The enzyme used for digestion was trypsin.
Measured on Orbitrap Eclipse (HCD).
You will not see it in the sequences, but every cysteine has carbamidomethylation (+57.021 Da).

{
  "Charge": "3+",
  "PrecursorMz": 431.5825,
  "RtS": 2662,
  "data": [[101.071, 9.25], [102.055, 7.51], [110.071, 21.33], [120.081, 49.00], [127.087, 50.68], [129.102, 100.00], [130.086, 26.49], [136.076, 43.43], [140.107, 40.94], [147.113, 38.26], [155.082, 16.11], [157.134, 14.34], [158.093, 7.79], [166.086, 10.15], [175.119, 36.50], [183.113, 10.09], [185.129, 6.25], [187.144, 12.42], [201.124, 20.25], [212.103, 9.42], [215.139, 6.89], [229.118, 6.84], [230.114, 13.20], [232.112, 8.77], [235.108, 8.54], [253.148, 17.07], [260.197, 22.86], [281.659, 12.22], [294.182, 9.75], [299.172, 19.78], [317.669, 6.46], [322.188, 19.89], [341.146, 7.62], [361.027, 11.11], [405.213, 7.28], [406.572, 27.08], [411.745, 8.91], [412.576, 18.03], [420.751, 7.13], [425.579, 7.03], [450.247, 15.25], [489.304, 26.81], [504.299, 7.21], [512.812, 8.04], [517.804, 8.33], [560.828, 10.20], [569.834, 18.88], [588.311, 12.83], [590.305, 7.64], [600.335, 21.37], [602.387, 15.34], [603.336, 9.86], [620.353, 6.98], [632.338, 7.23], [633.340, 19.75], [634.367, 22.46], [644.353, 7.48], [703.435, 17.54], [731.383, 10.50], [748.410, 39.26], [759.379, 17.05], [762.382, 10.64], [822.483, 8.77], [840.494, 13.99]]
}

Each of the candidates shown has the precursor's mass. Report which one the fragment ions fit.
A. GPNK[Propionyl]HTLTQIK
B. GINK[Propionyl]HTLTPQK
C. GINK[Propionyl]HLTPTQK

Result: A, GPNK[Propionyl]HTLTQIK.

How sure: 0.90
Identified fragments: 129.102 = y1-H2O, 127.087 = a2, 147.113 = y1, 489.304 = y4, 130.086 = y1-NH3, 260.197 = y2, 110.071 = immonium H, 569.834 = y9++, 412.576 = y10+++, 703.435 = y6, 155.082 = b2, 602.387 = y5, 840.494 = y7, 560.828 = y9-H2O++, 101.071 = immonium Q, 411.745 = y7-H2O++, 822.483 = y7-H2O, 512.812 = y8++, 590.305 = b5, 504.299 = y8-NH3++, 420.751 = y7++, 425.579 = prec-H2O+++